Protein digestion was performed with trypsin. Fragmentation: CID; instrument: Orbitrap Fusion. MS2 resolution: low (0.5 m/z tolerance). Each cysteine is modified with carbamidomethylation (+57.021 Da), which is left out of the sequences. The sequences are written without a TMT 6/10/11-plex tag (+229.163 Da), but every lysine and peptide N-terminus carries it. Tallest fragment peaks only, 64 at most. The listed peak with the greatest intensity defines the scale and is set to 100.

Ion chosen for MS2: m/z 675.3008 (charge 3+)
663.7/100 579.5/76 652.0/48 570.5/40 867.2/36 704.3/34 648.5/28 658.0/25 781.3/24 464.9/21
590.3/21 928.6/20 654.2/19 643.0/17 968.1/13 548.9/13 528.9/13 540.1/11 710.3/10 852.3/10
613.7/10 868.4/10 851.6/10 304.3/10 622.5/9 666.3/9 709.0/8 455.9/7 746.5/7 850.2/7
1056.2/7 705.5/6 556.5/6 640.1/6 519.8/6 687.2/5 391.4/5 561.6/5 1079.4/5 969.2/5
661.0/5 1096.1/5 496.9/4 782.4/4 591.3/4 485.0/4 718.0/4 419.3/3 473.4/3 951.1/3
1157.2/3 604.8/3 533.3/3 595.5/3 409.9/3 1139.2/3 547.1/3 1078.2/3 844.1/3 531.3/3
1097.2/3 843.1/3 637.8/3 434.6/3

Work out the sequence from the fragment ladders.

The precursor has m/z 675.3008 and charge 3+, which gives a neutral mass of 2022.881 Da.

y series, C-terminal end first, starting from the mass of water plus a proton (19.018):
y2 304.3: +285.3 = possibly E + R, or V + W (order not shown)
y3 419.3: +115.0 = D
y4 533.3: +114.0 = N
y5 590.3: +57.0 = G
y6 704.3: +114.0 = N
y7 867.2: +162.9 = Y
y8 968.1: +100.9 = T
Last y ion to whole peptide (MH+): 1055.8 = a gap of unknown composition

We read the b series from the N-terminus, starting from a proton (1.007):
b ion 595.5: +594.5 = a gap of unknown composition
b ion 710.3: +114.8 = D
b ion 781.3: +71.0 = A
b ion 928.6: +147.3 = possibly F, or M(+15.99)

Joining the ladders at b 928.6 and y 968.1: 128.2 = Q

Result: [594.5]DA[147.3]QTYNGND[285.3], incomplete where a mass is shown.

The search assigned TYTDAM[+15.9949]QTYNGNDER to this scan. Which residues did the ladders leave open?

594.5 = [+229.1629]-TYT (calculated 594.322)
147.3 = M[+15.9949] (calculated 147.035)
285.3 = ER (calculated 285.144)
Total: 2022.879 Da calculated, 2022.881 Da from the precursor.

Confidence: secure, 99%
Annotation:
304.3 y2
419.3 y3
533.3 y4
590.3 y5
704.3 y6
867.2 y7
968.1 y8
548.9 y9^2
622.5 y10^2
658.0 y11^2
595.5 b3
710.3 b4
781.3 b5
928.6 b6
464.9 b6^2
528.9 b7^2
579.5 b8^2
718.0 b10^2
746.5 b11^2
687.2 y6-NH3
570.5 b8-H2O^2
652.0 b9-H2O^2
613.7 y10-NH3^2 or y10-H2O^2
591.3 y5 M+1
782.4 b5 M+1
868.4 y7 M+1
969.2 y8 M+1